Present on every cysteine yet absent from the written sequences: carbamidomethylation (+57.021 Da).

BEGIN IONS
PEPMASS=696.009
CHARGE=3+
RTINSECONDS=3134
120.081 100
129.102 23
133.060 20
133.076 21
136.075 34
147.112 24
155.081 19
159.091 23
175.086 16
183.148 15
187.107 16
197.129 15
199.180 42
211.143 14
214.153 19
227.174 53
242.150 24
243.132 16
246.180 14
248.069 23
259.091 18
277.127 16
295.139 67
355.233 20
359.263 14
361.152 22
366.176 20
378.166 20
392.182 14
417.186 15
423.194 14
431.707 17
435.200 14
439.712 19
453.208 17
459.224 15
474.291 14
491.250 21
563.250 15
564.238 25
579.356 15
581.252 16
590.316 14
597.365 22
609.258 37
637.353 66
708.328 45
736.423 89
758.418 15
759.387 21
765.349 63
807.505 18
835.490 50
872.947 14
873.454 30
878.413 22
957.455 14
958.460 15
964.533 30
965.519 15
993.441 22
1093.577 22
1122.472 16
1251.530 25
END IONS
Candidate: NDIHEVGPMEEVVYDLVK, confident
Mods: none; Molecular formula: C92H144N22O31S; Intensity explained: 43%; Cleavages seen: 13 of 17; Observed mass: 2085.005 Da
Ion assignments: 736.423 is y6+, 637.353 is y5+, 765.349 is b7+, 835.490 is y7+, 708.328 is b6+, 609.258 is b5+, 136.075 is immonium Y, 964.533 is y8+, 1251.530 is b11+, 147.112 is y1+, 129.102 is y1-H2O+, 1093.577 is y9+, 993.441 is b9+, 491.250 is internal EVVY, 378.166 is internal VYD, 366.176 is internal DIH, 431.707 is b8++, 1122.472 is b10+, 359.263 is y3+, 246.180 is y2+, 423.194 is b8-NH3++, 392.182 is internal YDL, 474.291 is y4+

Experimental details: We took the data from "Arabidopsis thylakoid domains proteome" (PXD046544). The sample was obtained from Arabidopsis thaliana. The digest was prepared with trypsin. MS instrument: Q Exactive | fragmentation: HCD.